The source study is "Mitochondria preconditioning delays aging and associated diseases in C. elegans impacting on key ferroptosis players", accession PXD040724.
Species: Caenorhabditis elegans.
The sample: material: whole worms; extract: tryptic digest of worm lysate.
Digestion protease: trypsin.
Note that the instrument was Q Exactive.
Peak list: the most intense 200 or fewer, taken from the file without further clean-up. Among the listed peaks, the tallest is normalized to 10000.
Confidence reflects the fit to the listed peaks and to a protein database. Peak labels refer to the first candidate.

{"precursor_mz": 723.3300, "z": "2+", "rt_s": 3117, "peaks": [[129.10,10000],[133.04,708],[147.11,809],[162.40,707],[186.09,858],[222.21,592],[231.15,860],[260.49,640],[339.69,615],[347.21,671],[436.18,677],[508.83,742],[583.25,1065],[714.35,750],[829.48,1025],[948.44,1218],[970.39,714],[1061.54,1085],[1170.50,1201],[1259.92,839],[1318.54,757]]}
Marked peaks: y1 = 147.11, y3 = 436.18, y4 = 583.25, b3 = 347.21, b9 = 1170.50, y1-18 = 129.10, immonium C(cam) = 133.04
Interpretation: KFAEC[+57.0215]VQFC[+57.0215]EK
Chance of being right: 0.99
Modifications: carbamidomethylation on C5 and carbamidomethylation on C9; Elemental formula: C63H96N16O19S2; Calculated monoisotopic mass: 1444.6479 Da; Precursor error: -1.7 ppm; Matched intensity: 57%; Cleavages seen: 5 of 10; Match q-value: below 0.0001; Protein's organism: Caenorhabditis elegans; Stretches of unproven order: K1-A3, E4-Q7